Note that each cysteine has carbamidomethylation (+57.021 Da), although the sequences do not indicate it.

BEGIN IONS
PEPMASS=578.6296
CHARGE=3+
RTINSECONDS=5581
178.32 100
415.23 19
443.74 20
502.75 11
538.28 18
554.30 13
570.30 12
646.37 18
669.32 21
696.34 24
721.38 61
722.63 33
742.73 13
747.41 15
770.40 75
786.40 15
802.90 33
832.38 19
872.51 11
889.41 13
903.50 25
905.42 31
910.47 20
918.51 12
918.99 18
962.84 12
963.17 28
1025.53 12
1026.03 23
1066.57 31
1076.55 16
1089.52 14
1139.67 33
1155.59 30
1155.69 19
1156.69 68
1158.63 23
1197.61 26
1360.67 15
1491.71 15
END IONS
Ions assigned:
* 721.38 = z12++
* 802.90 = c13++
* 905.42 = y7
* 1066.57 = c9
* 1197.61 = c10
* 903.50 = c8
* 669.32 = z5
* 443.74 = b8++
* 415.23 = b7++
* 832.38 = z6
* 538.28 = z4
* 646.37 = c5
* 747.41 = c6
* 1360.67 = c11
* 1491.71 = c12
* 1089.52 = z9
* 889.41 = z7
* 554.30 = y4
* 502.75 = y8++
Best hit: FERPVTVGYMYMLK [99%]
Elemental formula: C81H124N18O20S2
Precursor mass error: -0.6 ppm
Explained intensity: 41%
Bonds covered: 10 of 13
Neutral mass: 1732.867 Da
Order taken from the database: F1-E2, R3-V5

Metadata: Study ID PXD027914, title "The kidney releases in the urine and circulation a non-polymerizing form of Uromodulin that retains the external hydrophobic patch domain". Recorded for this sample: organism: Homo sapiens; method: Orbitrap Fusion Lumos, trypsin digest, EThcD. Protein digestion was performed with trypsin. Spectra were acquired by EThcD fragmentation.